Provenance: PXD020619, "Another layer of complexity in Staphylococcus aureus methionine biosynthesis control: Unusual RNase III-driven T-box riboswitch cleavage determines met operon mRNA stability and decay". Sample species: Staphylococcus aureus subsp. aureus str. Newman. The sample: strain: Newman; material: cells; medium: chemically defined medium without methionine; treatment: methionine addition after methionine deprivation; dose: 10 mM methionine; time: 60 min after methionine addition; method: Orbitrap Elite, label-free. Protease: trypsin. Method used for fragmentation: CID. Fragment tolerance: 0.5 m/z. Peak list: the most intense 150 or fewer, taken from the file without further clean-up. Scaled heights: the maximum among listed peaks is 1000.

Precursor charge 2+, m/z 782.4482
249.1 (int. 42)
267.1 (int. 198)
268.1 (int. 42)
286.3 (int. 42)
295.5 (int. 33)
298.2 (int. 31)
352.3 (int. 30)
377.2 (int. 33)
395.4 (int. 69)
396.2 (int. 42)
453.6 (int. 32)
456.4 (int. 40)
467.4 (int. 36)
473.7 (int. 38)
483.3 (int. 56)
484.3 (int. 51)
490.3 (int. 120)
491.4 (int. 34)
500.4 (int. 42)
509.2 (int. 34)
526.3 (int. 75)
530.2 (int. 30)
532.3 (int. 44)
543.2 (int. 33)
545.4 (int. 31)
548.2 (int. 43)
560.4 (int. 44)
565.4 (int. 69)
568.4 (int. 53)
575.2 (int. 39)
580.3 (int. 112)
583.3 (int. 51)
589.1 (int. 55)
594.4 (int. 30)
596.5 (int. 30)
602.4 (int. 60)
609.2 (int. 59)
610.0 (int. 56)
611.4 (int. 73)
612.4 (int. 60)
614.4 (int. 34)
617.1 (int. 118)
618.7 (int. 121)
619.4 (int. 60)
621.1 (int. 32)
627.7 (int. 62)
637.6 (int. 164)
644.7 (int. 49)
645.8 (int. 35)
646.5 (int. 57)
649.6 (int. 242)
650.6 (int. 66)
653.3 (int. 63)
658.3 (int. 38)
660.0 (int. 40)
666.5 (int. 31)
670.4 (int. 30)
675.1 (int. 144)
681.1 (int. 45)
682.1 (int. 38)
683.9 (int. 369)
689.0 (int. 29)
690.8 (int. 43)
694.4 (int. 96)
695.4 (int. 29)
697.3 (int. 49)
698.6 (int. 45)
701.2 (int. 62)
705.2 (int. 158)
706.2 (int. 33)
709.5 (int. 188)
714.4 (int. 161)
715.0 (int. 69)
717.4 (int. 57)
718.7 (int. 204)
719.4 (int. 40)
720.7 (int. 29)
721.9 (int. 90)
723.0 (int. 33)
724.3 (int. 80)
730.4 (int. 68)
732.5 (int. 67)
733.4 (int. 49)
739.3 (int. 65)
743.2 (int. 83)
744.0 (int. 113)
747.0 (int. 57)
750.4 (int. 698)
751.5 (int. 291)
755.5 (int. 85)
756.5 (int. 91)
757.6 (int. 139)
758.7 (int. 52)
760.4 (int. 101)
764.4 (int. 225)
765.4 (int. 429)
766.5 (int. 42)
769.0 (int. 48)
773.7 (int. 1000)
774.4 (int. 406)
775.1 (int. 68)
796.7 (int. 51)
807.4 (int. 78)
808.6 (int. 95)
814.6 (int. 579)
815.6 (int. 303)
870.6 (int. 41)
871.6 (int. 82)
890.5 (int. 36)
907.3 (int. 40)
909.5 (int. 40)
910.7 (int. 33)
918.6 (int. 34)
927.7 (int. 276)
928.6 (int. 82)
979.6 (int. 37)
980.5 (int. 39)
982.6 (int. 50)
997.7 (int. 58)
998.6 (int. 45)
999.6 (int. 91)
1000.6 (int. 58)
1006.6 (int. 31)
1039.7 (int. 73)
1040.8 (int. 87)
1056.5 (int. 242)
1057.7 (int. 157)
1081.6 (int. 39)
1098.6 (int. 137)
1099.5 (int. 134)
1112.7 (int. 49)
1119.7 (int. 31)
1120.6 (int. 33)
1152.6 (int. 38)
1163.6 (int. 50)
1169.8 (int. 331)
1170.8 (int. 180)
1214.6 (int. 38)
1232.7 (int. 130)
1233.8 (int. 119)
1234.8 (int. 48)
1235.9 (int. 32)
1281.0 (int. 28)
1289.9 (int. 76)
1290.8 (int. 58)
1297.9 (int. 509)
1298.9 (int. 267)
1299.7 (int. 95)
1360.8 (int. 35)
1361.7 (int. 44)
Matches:
* HEKLELPASNIK[Carbamidomethyl]K (favoured)
Measured neutral mass: 1562.882 Da
Identified fragments:
646.5,y(5)
717.4,y(6)
814.6,y(7)
927.7,y(8)
1056.5,y(9)
1169.8,y(10)
1297.9,y(11)
649.6,y(11)^2
267.1,b(2)
750.4,b(6)
918.6,b(8)
1119.7,b(10)
1232.7,b(11)
617.1,b(11)^2
709.5,b(12)^2
1039.7,y(9)-NH3
249.1,b(2)-H2O
377.2,b(3)-H2O
490.3,b(4)-H2O
619.4,b(5)-H2O
732.5,b(6)-H2O
773.7,parent-H2O^2
774.4,parent-NH3^2
751.5,b(6)+i
815.6,y(7)+i
928.6,y(8)+i
1057.7,y(9)+i
1170.8,y(10)+i
1233.8,b(11)+i
1298.9,y(11)+i